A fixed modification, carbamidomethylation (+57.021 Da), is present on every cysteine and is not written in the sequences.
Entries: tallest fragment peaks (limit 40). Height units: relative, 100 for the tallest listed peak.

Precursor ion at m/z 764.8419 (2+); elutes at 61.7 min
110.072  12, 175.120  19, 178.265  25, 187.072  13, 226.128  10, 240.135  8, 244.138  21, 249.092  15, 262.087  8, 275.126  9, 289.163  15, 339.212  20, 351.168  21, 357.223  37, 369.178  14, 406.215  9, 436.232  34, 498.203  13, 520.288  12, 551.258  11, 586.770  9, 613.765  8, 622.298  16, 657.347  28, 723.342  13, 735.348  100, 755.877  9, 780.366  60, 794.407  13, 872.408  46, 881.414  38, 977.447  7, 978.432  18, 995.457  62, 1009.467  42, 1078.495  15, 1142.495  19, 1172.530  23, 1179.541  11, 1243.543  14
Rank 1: EGVTM(+15.99)NTGTADFGGR (confidence 0.99)
Modifications: oxidation on M5; Chemical formula: C61H97N19O25S; Monoisotopic mass: 1527.6624 Da; Bond coverage: 12 of 14; Protein match: Acyl-[acyl-carrier-protein]--UDP-N-acetylglucosamine O-acyltransferase (lpxA, Q2K8X7); Position in protein: 96-110; Neutral mass: 1527.669 Da; Order not fixed by the main ion series: E1-G2
Peak annotations:
110.072  12 (unassigned), 175.120  19 (y1), 178.265  25 (unassigned), 187.072  13 (b2), 226.128  10 (unassigned), 240.135  8 (unassigned), 244.138  21 (unassigned), 249.092  15 (internal TM(+15.99)), 262.087  8 (internal M(+15.99)N), 275.126  9 (unassigned), 289.163  15 (y3), 339.212  20 (unassigned), 351.168  21 (unassigned), 357.223  37 (unassigned), 369.178  14 (b4-H2O), 406.215  9 (unassigned), 436.232  34 (y4), 498.203  13 (unassigned), 520.288  12 (unassigned), 551.258  11 (y5), 586.770  9 (unassigned), 613.765  8 (y12-NH3²⁺), 622.298  16 (y6), 657.347  28 (unassigned), 723.342  13 (y7), 735.348  100 (unassigned), 755.877  9 (unassigned), 780.366  60 (y8), 794.407  13 (unassigned), 872.408  46 (unassigned), 881.414  38 (y9), 977.447  7 (y10-H2O), 978.432  18 (b10), 995.457  62 (y10), 1009.467  42 (unassigned), 1078.495  15 (y11-CH4SO), 1142.495  19 (y11), 1172.530  23 (unassigned), 1179.541  11 (y12-CH4SO), 1243.543  14 (y12)

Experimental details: Source species: Rhizobium etli CFN 42. Experimental condition: strain: CFN42; material: bacteroids from root nodules; setting: symbiosis with Phaseolus vulgaris; time: 18 days post-inoculation. Digested with trypsin. Instrument used: LTQ. Fragmentation used: HCD.